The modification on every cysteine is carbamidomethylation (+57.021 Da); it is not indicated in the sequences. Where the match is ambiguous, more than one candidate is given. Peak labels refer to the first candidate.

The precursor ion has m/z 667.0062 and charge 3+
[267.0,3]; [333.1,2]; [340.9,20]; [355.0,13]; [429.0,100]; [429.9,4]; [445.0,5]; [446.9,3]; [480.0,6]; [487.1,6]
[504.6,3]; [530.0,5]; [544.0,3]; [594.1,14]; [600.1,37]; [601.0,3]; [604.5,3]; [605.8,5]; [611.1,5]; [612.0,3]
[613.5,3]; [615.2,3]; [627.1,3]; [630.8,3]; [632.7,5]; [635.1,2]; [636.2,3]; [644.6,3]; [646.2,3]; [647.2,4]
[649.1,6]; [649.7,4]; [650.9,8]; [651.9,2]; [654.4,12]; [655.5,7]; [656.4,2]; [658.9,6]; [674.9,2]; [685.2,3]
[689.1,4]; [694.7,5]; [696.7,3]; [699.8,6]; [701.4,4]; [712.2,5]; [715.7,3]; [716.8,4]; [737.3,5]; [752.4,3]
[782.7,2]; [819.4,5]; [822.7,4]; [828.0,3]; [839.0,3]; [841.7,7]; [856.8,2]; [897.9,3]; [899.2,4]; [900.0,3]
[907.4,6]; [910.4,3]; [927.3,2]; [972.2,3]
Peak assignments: nothing assigned
Ranking: no peptide assigned
Observed mass: 1997.997 Da

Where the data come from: The proteins underwent trypsin digestion. Ion dissociation was performed by CID. Expect fragment mass errors of up to 0.5 m/z.